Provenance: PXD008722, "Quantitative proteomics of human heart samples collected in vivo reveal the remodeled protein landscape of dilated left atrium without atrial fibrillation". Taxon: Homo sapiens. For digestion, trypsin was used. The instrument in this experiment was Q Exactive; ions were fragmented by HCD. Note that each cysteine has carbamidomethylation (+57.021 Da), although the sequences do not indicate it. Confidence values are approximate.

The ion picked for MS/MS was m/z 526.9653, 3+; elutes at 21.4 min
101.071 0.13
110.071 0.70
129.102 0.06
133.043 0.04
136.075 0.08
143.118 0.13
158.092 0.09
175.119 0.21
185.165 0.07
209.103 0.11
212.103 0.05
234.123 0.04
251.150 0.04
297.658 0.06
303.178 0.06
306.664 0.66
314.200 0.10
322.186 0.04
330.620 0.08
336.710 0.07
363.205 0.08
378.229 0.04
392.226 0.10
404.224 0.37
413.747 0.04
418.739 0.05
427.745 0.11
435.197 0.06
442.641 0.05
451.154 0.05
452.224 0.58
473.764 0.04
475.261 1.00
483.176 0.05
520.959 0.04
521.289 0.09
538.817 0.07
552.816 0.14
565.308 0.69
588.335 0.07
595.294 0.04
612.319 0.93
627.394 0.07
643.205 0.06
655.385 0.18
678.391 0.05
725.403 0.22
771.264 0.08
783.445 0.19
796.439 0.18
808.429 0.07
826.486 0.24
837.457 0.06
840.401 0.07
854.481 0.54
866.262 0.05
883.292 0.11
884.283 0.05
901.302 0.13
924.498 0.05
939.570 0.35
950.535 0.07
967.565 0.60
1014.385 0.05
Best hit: GIGR[+14.0157]GTVQALHATGAR (80%); alternatively something else (20%)
Measured neutral mass: 1577.874 Da
Fragment assignments:
101.071 0.13 <imm Q>
110.071 0.70 <imm H>
129.102 0.06 <n/a>
133.043 0.04 <n/a>
136.075 0.08 <n/a>
143.118 0.13 <a2>
158.092 0.09 <y1-NH3>
175.119 0.21 <y1>
185.165 0.07 <n/a>
209.103 0.11 <HA internal>
212.103 0.05 <n/a>
234.123 0.04 <n/a>
251.150 0.04 <LH internal>
297.658 0.06 <y6-H2O++>
303.178 0.06 <y3>
306.664 0.66 <y6++>
314.200 0.10 <n/a>
322.186 0.04 <ALH internal>
330.620 0.08 <n/a>
336.710 0.07 <n/a>
363.205 0.08 <y7++>
378.229 0.04 <n/a>
392.226 0.10 <b8++>
404.224 0.37 <y4>
413.747 0.04 <n/a>
418.739 0.05 <b9-H2O++>
427.745 0.11 <b9++>
435.197 0.06 <n/a>
442.641 0.05 <n/a>
451.154 0.05 <n/a>
452.224 0.58 <n/a>
473.764 0.04 <n/a>
475.261 1.00 <y5>
483.176 0.05 <n/a>
520.959 0.04 <parent-H2O+++>
521.289 0.09 <parent-NH3+++>
538.817 0.07 <n/a>
552.816 0.14 <b11++>
565.308 0.69 <n/a>
588.335 0.07 <b12++>
595.294 0.04 <y6-NH3>
612.319 0.93 <y6>
627.394 0.07 <a7>
643.205 0.06 <n/a>
655.385 0.18 <b7>
678.391 0.05 <n/a>
725.403 0.22 <y7>
771.264 0.08 <n/a>
783.445 0.19 <b8>
796.439 0.18 <y8>
808.429 0.07 <n/a>
826.486 0.24 <a9>
837.457 0.06 <b9-NH3>
840.401 0.07 <n/a>
854.481 0.54 <b9>
866.262 0.05 <n/a>
883.292 0.11 <n/a>
884.283 0.05 <n/a>
901.302 0.13 <n/a>
924.498 0.05 <y9>
939.570 0.35 <a10>
950.535 0.07 <b10-NH3>
967.565 0.60 <b10>
1014.385 0.05 <n/a>